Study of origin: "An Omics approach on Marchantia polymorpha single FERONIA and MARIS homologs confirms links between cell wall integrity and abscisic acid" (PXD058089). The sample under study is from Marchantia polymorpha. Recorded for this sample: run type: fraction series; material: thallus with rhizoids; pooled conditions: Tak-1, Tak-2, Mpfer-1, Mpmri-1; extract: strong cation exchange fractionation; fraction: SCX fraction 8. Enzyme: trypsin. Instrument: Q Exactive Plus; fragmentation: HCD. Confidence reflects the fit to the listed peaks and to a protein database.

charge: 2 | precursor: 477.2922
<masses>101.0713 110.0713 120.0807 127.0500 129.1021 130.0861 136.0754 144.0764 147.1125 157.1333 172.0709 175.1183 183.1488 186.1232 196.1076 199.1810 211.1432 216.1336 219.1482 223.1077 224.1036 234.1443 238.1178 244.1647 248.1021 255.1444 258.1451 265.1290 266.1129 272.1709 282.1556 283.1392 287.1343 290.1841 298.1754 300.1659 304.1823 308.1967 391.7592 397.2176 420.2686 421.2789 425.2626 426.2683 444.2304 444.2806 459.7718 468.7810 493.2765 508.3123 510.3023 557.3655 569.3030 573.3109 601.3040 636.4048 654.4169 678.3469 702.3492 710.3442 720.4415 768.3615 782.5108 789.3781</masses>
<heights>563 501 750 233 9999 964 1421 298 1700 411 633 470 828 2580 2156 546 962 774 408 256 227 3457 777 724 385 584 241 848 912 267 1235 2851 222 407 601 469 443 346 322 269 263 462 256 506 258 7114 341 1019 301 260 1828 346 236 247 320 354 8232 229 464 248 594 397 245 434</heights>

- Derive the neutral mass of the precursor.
  That works out to 952.570 Da: (m/z − 1.00728) × 2.

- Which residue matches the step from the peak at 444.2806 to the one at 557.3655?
  Spacing 113.0849 -> leucine or isoleucine (L/I), residue mass 113.0841.

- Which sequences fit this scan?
  NGKPIPISK, 99%

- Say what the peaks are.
  m/z 129.1021: y1-H2O
m/z 654.4169: y6
m/z 444.2806: y4
m/z 234.1443: y2
m/z 283.1392: b3-NH3
m/z 186.1232: int. GK
m/z 510.3023: b5
m/z 147.1125: y1
m/z 282.1556: b3-H2O
m/z 468.7810: precursor-NH3²⁺
m/z 130.0861: y1-NH3
m/z 211.1432: int. PI
m/z 183.1488: int. PI-CO
m/z 216.1336: y2-H2O
m/z 172.0709: b2
m/z 298.1754: int. PIS
m/z 720.4415: b7
m/z 426.2683: y4-H2O
m/z 300.1659: b3
m/z 421.2789: int. PIPI
m/z 304.1823: b6²⁺
m/z 636.4048: y6-H2O
m/z 557.3655: y5
m/z 308.1967: int. PIP
m/z 391.7592: y7²⁺
m/z 493.2765: b5-NH3
m/z 144.0764: a2
m/z 397.2176: b4
m/z 272.1709: a3
m/z 420.2686: y8²⁺
m/z 508.3123: int. PIPIS
m/z 782.5108: y7

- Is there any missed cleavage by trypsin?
  No missed sites.

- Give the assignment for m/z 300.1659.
  Ion b3 is the peak at m/z 300.1659: the first 3 residues (NGK), charge 1+.